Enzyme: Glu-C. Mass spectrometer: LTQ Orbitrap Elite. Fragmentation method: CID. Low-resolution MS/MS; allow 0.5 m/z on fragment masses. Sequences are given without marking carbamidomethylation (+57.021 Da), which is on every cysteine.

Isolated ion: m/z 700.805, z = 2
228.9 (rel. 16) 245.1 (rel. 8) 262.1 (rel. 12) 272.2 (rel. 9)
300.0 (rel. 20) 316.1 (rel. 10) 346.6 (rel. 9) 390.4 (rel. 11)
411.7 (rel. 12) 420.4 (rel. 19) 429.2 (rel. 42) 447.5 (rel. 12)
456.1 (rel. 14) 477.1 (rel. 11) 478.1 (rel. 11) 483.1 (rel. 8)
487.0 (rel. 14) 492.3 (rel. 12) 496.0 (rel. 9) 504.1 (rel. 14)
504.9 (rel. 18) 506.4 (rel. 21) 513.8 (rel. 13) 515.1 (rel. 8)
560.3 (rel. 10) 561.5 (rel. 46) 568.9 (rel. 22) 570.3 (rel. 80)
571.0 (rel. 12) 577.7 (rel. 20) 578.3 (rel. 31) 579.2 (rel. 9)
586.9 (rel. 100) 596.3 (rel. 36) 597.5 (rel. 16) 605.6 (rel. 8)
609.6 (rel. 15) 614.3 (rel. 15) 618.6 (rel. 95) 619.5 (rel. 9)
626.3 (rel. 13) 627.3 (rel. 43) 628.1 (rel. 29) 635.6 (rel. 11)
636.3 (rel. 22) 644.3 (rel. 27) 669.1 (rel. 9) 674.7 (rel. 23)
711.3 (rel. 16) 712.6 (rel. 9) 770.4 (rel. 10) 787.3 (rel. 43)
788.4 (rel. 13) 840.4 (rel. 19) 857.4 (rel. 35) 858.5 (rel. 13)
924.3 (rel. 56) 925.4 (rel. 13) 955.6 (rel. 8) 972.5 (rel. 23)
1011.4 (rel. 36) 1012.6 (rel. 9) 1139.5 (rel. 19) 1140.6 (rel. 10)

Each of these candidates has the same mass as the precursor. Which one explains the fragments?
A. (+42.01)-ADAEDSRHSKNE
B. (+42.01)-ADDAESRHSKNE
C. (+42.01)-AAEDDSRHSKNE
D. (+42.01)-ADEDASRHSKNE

The answer is A. Matches among the b and y ions: 20 for A, 17 for B, 17 for C and 17 for D.

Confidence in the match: 99%
Fragment ions:
228.9  b2
245.1  y2-NH3
262.1  y2
300.0  b3
429.2  y7^2 or b4
477.1  y4
570.3  b10^2
586.9  y10^2
614.3  y5
627.3  b11^2
644.3  y11^2
770.4  y6
787.3  b7
788.4  b7 iso1
840.4  y7-NH3
857.4  y7
858.5  y7 iso1
924.3  b8
925.4  b8 iso1
972.5  y8
1011.4  b9
1012.6  b9 iso1
1139.5  b10
1140.6  b10 iso1